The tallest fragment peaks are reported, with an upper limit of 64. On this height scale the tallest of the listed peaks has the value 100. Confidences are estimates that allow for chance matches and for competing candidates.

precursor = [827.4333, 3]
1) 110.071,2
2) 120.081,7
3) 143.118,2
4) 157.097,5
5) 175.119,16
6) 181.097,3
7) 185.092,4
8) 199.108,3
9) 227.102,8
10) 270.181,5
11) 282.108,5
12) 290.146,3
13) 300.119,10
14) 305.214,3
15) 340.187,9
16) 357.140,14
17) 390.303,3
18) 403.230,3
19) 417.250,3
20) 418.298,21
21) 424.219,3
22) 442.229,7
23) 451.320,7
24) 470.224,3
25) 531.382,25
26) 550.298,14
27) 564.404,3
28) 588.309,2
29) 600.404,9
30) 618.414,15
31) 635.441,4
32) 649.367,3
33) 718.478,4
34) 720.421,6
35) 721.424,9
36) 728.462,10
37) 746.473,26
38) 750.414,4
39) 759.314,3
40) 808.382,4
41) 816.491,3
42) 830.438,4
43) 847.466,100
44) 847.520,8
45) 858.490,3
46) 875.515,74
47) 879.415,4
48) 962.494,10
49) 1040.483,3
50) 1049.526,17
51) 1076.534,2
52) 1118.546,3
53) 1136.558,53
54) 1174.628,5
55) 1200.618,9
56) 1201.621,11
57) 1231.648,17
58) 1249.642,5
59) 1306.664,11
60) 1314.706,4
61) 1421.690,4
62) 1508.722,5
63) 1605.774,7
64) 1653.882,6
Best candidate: [+304.2071]-LLSQEPSN[+0.9840]GISSDPTVFLDR (prob. 99%)
Theoretical neutral mass: 2479.2767 Da | Mass error: +0.6 ppm | Explained intensity: 83% | Bonds covered: 19 of 19 | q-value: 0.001 | Protein match: Transportin 3 (Tnpo3, D4AAM0) | Protein's organism: Rattus norvegicus | Neutral mass: 2479.278 Da
Marked peaks:
- imm(F), 120.081
- internal PS-CO, 157.097
- y1, 175.119
- internal PT-H2O, 181.097
- internal PS, 185.092
- internal PT, 199.108
- internal EP, 227.102
- internal PSN[+0.9840]-H2O, 282.108
- y2, 290.146
- internal PSN[+0.9840], 300.119
- intact tag, 305.214
- internal PSN[+0.9840]G, 357.140
- a1, 390.303
- y3, 403.230
- b1, 418.298
- internal PSN[+0.9840]GI, 470.224
- b2, 531.382
- y4, 550.298
- b3-H2O, 600.404
- b3, 618.414
- y5, 649.367
- a4, 718.478
- b4-H2O, 728.462
- b4, 746.473
- y6, 750.414
- y7-NH3, 830.438
- y7, 847.466
- a5, 847.520
- b5-NH3, 858.490
- b5, 875.515
- y8, 962.494
- y9, 1049.526
- y10-H2O, 1118.546
- y10, 1136.558
- b8, 1174.628
- b9, 1231.648
- y11, 1249.642
- y12, 1306.664
- y13, 1421.690
- y14, 1508.722
- y15, 1605.774

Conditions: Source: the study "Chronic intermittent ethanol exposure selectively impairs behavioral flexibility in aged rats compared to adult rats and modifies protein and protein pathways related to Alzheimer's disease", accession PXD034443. The sample originates from Rattus norvegicus. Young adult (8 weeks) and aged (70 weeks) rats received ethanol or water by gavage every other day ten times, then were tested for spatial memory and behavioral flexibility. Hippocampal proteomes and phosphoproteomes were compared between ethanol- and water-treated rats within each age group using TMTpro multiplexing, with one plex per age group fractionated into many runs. Protease for the digest: trypsin. The data come from Q Exactive HF.